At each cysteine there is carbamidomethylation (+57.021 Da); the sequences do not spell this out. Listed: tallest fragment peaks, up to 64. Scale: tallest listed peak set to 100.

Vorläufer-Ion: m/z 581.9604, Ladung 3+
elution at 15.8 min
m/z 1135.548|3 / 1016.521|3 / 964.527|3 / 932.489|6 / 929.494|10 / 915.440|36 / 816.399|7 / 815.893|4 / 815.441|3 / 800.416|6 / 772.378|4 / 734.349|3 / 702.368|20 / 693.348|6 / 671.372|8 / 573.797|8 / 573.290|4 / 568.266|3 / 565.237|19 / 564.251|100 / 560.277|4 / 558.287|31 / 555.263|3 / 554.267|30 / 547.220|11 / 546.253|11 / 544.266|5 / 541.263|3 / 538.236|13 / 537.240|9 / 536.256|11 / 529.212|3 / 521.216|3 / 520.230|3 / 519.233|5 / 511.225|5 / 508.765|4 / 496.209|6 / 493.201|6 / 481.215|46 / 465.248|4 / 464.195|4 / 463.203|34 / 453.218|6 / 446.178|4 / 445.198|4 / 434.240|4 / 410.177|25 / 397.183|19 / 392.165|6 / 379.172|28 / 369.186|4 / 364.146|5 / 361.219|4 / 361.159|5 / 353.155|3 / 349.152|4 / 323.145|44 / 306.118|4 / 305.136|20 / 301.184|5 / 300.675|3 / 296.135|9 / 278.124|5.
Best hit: LSSAHLCLEDEKVSR (0.90)
PTMs: only the fixed ones
Molecular formula: C72H122N22O26S
Calculated mass: 1742.8621 Da
Precursor mass error: -1.6 ppm
Matched intensity: 6%
Backbone bonds with an ion: 5 of 14
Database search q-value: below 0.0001
Residues the ladder does not order: S3-A4, H5-L6, C7-K12, V13-R15
Labelled peaks:
y(3) +VSR 361.219
y(9) 1135.548
y(9)^2 568.266
y(11)^2 +HL 693.348
y(13)^2 +SA 772.378
y(14)^2 +S 815.893
y(14)^3 544.266
y(5)-H2O^2 300.675
y(14)^2+i 816.399

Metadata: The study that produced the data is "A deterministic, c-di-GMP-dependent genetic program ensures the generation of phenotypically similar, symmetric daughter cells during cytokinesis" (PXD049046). Sampled organism(s): Myxococcus xanthus. Recorded for this sample: material: cells; treatment: biotin 100 µM and cephalexin 35 µg/ml; time: 4 h; medium: 1% CTT liquid medium; extract: streptavidin enrichment of biotinylated proteins, on-bead tryptic digest. Digestion: trypsin. Fragmentation was carried out by HCD, with Orbitrap Exploris 480 as the instrument.